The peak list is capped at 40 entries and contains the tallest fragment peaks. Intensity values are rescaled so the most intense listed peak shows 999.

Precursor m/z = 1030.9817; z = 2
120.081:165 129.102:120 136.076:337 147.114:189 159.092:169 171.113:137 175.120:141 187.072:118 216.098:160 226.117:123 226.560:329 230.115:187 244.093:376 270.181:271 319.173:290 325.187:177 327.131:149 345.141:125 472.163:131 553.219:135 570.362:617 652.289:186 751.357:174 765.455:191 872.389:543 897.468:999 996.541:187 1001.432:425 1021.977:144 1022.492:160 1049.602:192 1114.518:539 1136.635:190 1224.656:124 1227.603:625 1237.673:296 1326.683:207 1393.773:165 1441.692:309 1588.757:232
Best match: NETQFDVLLEGSFFDSGR
Assignment confidence: 99%
Modifications: none
Chemical formula: C91H133N23O32
Calculated monoisotopic mass: 2059.9487 Da
Mass error: +0.1 ppm
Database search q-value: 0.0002
Protein: Uncharacterized protein (FOMPIDRAFT_1023367, S8EDJ6)
Precursor neutral mass: 2059.949 Da
Fragment assignments:
120.081,immonium F
175.120,y1
187.072,internal EG
216.098,a2
230.115,internal TQ
244.093,b2
319.173,y3
327.131,b3-H2O
345.141,b3
872.389,y8
1001.432,y9
1021.977,precursor-H2O++
1114.518,y10
1227.603,y11
1441.692,y13
1588.757,y14

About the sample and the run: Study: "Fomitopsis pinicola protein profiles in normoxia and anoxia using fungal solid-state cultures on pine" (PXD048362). The sample comes from Fomitopsis pinicola. Proteins were subjected to digestion with trypsin. The peptides were measured on Orbitrap Exploris 480.